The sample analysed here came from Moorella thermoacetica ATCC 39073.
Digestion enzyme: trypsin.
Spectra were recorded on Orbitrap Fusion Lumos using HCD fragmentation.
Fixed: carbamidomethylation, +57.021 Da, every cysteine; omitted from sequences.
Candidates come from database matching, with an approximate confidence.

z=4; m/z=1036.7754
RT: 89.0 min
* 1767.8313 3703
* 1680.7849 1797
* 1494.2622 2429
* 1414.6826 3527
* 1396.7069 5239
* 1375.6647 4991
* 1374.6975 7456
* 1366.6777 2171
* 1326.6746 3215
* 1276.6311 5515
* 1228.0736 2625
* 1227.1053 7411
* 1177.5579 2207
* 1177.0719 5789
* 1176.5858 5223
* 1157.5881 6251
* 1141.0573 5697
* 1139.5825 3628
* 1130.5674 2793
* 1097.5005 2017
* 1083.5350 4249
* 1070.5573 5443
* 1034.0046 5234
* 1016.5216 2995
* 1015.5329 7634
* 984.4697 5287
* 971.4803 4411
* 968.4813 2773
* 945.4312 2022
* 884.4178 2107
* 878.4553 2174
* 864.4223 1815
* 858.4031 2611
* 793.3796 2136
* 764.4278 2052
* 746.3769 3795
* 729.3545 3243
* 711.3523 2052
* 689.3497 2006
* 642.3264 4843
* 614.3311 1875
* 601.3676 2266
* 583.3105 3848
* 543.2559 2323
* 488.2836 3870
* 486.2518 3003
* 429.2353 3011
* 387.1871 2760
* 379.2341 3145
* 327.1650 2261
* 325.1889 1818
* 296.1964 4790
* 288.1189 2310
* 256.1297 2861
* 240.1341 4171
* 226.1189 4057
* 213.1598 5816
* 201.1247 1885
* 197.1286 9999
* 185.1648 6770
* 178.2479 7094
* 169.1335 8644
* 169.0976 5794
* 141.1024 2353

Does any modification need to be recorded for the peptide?
No reportable modification.

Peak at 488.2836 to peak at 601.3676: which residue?
Between the peaks lies a gap of 113.0840, matching leucine or isoleucine (L/I), for which the residue mass is 113.0841.

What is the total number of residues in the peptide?
Its length is 38 residues.

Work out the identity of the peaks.
141.1024 int(PA-CO)
169.0976 int(PA)
169.1335 int(PV-CO)
185.1648 a2
197.1286 int(PV)
201.1247 int(VT)
213.1598 b2
226.1189 int(PQ)
240.1341 int(PAA)
256.1297 int(SPA)
288.1189 int(TAD)
296.1964 b3-H2O
325.1889 int(PQV)
327.1650 int(SPAA)
387.1871 int(VTAD)
429.2353 b4
488.2836 y4
543.2559 int(PYGPQ)
583.3105 int(PVVTAD)
601.3676 y5
642.3264 int(PYGPQV)
689.3497 b6
746.3769 b7
764.4278 y6
884.4178 y14^2
971.4803 b9
984.4697 y16^2
1015.5329 y8
1034.0046 y17^2
1070.5573 b10
1083.5350 y18^2
1130.5674 y9
1139.5825 b11-H2O
1141.0573 y19^2
1157.5881 b11
1176.5858 y20^2
1227.1053 y21^2
1276.6311 y22^2
1374.6975 y24^2
1396.7069 b14
1414.6826 y11
1494.2622 y27^2
1680.7849 y13
1767.8313 y14

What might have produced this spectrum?
LVTDPYGPQVSPAAPVVTADVVTVSHEHFDHNYLNNIK
Confidence: firm, 99%

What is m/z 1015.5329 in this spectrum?
m/z: 1015.5329 | Ion: y8 | Description: the last 8 residues (HNYLNNIK), charge 1+

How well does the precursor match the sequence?
The computed m/z is 1036.7748; the error is therefore +0.6 ppm.

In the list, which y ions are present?
y4, y5, y6, y8, y9, y11, y13, y14, y16, y17, y18, y19, y20, y21, y22, y24 and y27.